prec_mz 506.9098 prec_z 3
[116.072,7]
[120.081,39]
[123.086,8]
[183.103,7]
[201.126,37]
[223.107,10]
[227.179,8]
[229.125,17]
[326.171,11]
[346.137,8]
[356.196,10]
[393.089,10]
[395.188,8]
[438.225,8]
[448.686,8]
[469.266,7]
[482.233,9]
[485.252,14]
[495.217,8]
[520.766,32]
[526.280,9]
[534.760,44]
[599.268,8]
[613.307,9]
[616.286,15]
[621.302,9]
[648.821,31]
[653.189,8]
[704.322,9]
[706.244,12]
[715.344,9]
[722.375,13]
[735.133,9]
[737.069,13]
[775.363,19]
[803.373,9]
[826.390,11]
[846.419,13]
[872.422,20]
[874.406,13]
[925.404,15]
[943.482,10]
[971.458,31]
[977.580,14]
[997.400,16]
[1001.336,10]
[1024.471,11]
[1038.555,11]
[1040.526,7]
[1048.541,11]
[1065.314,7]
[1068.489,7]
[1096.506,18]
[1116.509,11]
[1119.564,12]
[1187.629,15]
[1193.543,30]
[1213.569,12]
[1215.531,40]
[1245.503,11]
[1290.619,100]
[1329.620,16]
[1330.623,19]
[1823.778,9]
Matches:
  DLPPASSEARNSAFG | 90%
Elemental formula: C64H99N19O24 | Bonds covered: 7 of 14 | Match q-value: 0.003 | Source protein: Tumor necrosis factor ligand superfamily member 9 (TNFSF9, P41273) | Taxon: Homo sapiens | Precursor neutral mass: 1517.708 Da | Order not shown by the fragments: D1-L2, A5-E8, A9-R10, N11-S12, F14-G15
Fragment assignments: y2 at 223.107, y5 at 495.217, y7 at 722.375, y11 at 1096.506, y12 at 1193.543, y13 at 1290.619, b2 at 229.125, b3 at 326.171, b10 at 1024.471, b12^2 at 613.307, b13^2 at 648.821, y7-18 at 704.322, a2 at 201.126, F immonium at 120.081

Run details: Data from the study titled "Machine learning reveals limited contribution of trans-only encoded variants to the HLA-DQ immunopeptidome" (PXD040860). The analysed material came from Homo sapiens. Sample details: run type: fraction series; strain: IHW09052; material: HLA-homozygous B lymphoblastoid cells; medium: RPMI with 15% fetal bovine serum and sodium pyruvate; extract: HLA-DQ-bound peptides (SPVL3 antibody affinity eluate); fraction: RP-HPLC fraction 18. Measurement was carried out with no protease digestion. Tandem mass spectra were obtained on TripleTOF 5600.